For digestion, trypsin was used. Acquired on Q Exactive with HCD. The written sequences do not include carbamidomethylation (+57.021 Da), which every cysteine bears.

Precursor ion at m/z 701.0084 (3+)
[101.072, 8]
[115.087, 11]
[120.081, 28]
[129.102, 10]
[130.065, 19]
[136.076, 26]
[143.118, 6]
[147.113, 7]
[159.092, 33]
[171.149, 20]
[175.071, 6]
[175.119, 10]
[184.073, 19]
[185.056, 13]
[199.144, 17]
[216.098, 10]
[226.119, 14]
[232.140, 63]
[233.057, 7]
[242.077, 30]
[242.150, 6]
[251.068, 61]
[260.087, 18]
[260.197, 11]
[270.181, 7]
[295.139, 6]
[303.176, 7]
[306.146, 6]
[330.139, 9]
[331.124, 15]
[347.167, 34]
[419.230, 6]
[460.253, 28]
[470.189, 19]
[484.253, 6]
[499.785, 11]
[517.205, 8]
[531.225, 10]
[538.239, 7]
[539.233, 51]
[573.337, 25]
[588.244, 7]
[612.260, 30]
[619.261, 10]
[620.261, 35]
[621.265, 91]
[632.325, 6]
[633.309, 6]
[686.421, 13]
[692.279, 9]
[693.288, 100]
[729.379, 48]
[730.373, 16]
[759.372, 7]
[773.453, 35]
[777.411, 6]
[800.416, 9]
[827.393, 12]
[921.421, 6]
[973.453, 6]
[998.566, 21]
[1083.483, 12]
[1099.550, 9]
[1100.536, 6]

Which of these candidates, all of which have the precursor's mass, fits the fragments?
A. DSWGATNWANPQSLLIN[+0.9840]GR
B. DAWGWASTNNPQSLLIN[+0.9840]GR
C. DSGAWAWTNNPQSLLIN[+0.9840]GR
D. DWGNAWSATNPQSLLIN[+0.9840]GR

The answer is DSGAWAWTNNPQSLLIN[+0.9840]GR, option C. Tally of matched b and y ions: 10 for A, 9 for B, 13 for C and 9 for D.

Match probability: 0.99
Peak annotations: immonium Q 101.072, immonium W 159.092, a2 175.071, y1 175.119, b2-H2O 185.056, internal SGA 216.098, y2 232.140, b3-H2O 242.077, b3 260.087, y3-NH3 330.139, b4 331.124, y3 347.167, y4 460.253, y9++ 499.785, b5 517.205, y5 573.337, b6 588.244, y6 686.421, y7 773.453, y9 998.566